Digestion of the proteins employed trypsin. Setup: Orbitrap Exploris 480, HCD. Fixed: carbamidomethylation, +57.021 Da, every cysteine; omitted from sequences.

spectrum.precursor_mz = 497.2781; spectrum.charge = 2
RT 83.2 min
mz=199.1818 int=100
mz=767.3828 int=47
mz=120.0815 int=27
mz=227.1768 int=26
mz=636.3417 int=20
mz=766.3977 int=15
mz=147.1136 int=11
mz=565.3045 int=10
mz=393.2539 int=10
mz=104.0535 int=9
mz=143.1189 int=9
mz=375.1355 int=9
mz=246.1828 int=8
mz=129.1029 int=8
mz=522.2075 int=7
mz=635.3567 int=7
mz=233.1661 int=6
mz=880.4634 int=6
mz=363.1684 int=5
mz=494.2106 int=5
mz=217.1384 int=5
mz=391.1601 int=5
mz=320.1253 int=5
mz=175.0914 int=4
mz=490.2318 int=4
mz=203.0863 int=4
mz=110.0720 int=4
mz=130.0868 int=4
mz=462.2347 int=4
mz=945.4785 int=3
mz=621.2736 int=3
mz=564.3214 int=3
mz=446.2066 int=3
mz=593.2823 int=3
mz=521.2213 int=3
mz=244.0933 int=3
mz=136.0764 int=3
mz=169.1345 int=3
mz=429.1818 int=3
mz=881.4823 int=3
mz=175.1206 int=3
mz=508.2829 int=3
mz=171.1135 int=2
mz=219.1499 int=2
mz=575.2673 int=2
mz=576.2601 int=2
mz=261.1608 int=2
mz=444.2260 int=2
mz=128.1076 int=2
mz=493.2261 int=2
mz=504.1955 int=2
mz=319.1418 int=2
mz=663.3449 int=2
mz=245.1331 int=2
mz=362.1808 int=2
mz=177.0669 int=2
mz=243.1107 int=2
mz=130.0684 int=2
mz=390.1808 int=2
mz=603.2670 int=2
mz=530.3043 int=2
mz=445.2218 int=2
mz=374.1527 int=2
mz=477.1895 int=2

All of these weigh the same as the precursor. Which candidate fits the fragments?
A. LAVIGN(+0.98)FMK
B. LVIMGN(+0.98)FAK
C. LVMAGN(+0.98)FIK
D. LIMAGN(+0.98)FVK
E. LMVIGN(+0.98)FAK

D, that is, LIMAGN(+0.98)FVK. b and y ions with a match: 2 for A, 2 for B, 2 for C, 9 for D and 3 for E.

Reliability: confident
Peak labels:
ion	m/z
a2	199.1818
y7	767.3828
Imm-F	120.0815
b2	227.1768
y6	636.3417
y1	147.1136
y5	565.3045
y3	393.2539
Imm-M	104.0535
int MAGN(+0.98)	375.1355
y2	246.1828
y1-H2O	129.1029
y8	880.4634
int IM-CO	217.1384
int GN(+0.98)F	320.1253
int MA-CO	175.0914
int MA	203.0863
y1-NH3	130.0868
int AGN(+0.98)	244.0933
y4	508.2829
int IM	245.1331